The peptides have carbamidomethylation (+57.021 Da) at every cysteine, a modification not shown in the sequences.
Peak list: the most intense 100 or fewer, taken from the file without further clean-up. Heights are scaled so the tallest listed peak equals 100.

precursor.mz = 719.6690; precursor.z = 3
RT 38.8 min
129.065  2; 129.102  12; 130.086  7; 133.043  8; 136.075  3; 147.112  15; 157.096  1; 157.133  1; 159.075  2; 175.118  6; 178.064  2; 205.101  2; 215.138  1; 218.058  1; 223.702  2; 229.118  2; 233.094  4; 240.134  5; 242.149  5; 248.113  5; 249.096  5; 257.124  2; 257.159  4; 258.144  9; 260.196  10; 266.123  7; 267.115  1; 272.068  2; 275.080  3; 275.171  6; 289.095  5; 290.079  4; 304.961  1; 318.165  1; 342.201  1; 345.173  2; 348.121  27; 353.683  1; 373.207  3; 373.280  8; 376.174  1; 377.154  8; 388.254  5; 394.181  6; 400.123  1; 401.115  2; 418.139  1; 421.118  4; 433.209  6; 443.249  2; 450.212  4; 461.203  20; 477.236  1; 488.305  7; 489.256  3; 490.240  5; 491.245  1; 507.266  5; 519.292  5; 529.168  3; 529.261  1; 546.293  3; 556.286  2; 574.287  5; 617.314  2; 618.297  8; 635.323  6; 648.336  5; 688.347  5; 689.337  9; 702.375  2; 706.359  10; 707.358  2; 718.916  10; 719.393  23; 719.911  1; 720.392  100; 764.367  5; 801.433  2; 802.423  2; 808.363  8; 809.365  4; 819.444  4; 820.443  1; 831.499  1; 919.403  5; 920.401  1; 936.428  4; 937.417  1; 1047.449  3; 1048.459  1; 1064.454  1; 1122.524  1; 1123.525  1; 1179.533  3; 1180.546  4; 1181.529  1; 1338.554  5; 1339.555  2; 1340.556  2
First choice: QHQIQAIGGCQQCEMLQK, very high, 99%
Modifications: only the fixed ones
Mass error: -3.4 ppm
Intensity explained: 44%
Bond coverage: 13 of 17
Protein match: Predicted gene 4779 (Gm4779, A0A1B0GR91)
Position in protein: 522-539
Fragment assignments: y1-18 129.102, y1-17 130.086, imm(C(cam)) 133.043, y1 147.112, internal GC 218.058, internal QI 242.149, b2-18 248.113, b2-17 249.096, internal QQ 257.124, y2-18 257.159, y2-17 258.144, b2 266.123, internal CE-18 272.068, internal GGC 275.080, y2 275.171, internal CQ 289.095, internal CE 290.079, b5(2+) 318.165, b6-17(2+) 345.173, b6(2+) 353.683, b3-18 376.174, b3-17 377.154, y3 388.254, b3 394.181, internal QCE 418.139, internal CEM 421.118, b4-18 489.256, b4-17 490.240, b4-17 13C 491.245, b4 507.266, y4 519.292, b5-18 617.314, b5-17 618.297, b5 635.323, y5 648.336, b6-18 688.347, b6-17 689.337, b6 706.359, b6 13C 707.358, b7-18 801.433, b7-17 802.423, y6 808.363, y6 13C 809.365, b7 819.444, b7 13C 820.443, y7-17 919.403, y7-17 13C 920.401, y7 936.428, y8-17 1047.449, y8-17 13C 1048.459, y11 1338.554, y11 13C 1339.555, y11 13C2 1340.556

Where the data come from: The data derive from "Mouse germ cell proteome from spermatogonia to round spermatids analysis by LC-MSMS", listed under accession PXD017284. The biological source of the sample is Mus musculus. The sample: material: male germ cells; fraction: fraction 2. enzyme=trypsin. Instrument used: Q Exactive HF. Fragmentation used: HCD.